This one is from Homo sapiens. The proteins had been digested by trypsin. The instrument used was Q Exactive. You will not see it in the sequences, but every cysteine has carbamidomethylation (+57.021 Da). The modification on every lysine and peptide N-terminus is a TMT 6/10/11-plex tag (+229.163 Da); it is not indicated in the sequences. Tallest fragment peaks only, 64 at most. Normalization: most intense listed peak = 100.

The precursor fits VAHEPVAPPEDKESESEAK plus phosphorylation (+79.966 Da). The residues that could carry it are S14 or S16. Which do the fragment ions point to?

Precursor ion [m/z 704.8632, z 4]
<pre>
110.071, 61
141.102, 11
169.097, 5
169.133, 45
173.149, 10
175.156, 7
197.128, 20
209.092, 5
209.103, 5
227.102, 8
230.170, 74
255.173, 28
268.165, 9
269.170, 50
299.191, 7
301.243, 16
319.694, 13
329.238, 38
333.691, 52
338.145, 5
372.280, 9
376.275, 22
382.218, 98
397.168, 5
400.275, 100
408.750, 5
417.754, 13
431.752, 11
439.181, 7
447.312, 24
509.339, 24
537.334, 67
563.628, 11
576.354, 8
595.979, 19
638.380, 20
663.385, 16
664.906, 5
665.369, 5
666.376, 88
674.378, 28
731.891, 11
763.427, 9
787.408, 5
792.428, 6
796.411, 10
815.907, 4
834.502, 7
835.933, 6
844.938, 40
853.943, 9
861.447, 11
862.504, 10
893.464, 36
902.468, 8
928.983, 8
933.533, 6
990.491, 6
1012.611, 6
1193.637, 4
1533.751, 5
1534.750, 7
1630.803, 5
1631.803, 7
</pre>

The site that agrees with y(4) at 663.385 and y(5) at 792.428 is S14 and not S16. Site = S14; peptide = VAHEPVAPPEDKES(ph)ESEAK.

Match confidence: 99%
Marked peaks:
  110.071 immonium H
  141.102 int. AP-CO
  169.097 int. AP
  169.133 int. PV-CO
  197.128 int. PV
  209.092 int. EP-H2O
  209.103 int. AH
  227.102 int. EP
  230.170 tag ion
  268.165 int. PVA
  269.170 b(3)++
  301.243 a(1)
  329.238 b(1)
  333.691 b(4)++
  338.145 int. AHE
  372.280 a(2)
  376.275 y(1)
  382.218 b(5)++
  400.275 b(2)
  431.752 b(6)++
  439.181 int. PPED
  447.312 y(2)
  509.339 a(3)
  537.334 b(3)
  576.354 y(3)
  638.380 a(4)
  663.385 y(4)
  666.376 b(4)
  674.378 y(8)-H3PO4++
  731.891 y(9)-H3PO4++
  763.427 b(5)
  792.428 y(5)
  796.411 y(10)-H3PO4++
  834.502 a(6)
  844.938 y(11)-H3PO4++
  861.447 y(6)-H3PO4
  862.504 b(6)
  893.464 y(12)-H3PO4++
  928.983 y(13)-H3PO4++
  933.533 b(7)
  990.491 y(7)-H3PO4